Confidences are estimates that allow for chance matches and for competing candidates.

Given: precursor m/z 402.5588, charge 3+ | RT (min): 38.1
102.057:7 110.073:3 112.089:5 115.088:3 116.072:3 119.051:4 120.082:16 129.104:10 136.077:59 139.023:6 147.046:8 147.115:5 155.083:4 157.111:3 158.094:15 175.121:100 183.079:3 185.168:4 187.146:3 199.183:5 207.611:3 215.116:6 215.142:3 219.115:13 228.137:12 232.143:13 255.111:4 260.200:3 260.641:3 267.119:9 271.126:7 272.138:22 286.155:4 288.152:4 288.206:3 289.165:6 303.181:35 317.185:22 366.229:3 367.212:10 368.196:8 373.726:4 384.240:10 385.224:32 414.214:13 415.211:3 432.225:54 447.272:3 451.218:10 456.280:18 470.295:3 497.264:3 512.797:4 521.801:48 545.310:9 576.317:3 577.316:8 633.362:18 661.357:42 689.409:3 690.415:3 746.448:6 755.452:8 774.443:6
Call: YMRPLIEAGR - 0.99
Elemental formula: C53H88N16O14S | Share of listed intensity explained: 65% | Bonds covered: 8 of 9 | Protein match: DNA topoisomerase 4 subunit B (parE, A0ABS7V3Y2) | Protein's organism: Leuconostoc gelidum | Residues whose order the peaks leave open: P4-L5
Fragment assignments: 102.057 (immonium E) | 112.089 (immonium R-NH3) | 136.077 (immonium Y) | 157.111 (y1-H2O) | 158.094 (y1-NH3) | 175.121 (y1) | 207.611 (y4-H2O^2) | 215.116 (y2-NH3) | 232.143 (y2) | 267.119 (a2) | 286.155 (y3-NH3) | 288.152 (MR internal) | 303.181 (y3) | 414.214 (y4-H2O) | 432.225 (y4) | 447.272 (y8-H2O^2) | 451.218 (b3) | 456.280 (y8^2) | 512.797 (y9-H2O^2) | 521.801 (y9^2) | 545.310 (y5) | 633.362 (a5) | 661.357 (b5) | 746.448 (a6) | 755.452 (y7) | 774.443 (b6)

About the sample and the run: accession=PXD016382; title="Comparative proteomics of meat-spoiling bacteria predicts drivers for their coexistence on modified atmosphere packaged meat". Proteins were cut into peptides with trypsin. Tandem mass spectra were obtained on Q Exactive HF-X by means of HCD fragmentation.